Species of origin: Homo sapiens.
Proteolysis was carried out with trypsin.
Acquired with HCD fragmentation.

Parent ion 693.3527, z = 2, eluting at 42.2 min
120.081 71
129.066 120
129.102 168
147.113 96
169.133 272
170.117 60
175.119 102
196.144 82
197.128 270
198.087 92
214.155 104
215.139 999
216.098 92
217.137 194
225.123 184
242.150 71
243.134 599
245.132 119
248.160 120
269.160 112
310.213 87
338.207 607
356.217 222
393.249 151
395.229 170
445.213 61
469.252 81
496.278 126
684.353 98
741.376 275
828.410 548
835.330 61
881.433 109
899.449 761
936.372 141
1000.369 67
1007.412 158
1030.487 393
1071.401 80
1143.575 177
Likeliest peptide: Q[+0.9840]ILMASGSTTFTK
Conf.: confident
Modified residues: deamidation on Q1
Formula: C60H100N14O21S
Calculated mass: 1384.6908 Da
Backbone bonds with an ion: 10 of 12
Species: Homo sapiens
Measured neutral mass: 1384.691 Da
Stretches of unproven order: Q1-I2, S8-T9
Peak identities: 215.139 [a2] | 899.449 [y9] | 338.207 [b3-H2O] | 243.134 [b2] | 828.410 [y8] | 1030.487 [y10] | 741.376 [y7] | 356.217 [b3] | 217.137 [internal LM-CO] | 225.123 [b2-H2O] | 1143.575 [y11] | 395.229 [y3] | 129.102 [y1-H2O] | 496.278 [y4] | 248.160 [y2] | 245.132 [internal LM] | 881.433 [y9-H2O] | 684.353 [y6] | 147.113 [y1] | 216.098 [internal ASG] | 198.087 [internal ASG-H2O] | 469.252 [b4-H2O] | 120.081 [imm(F)]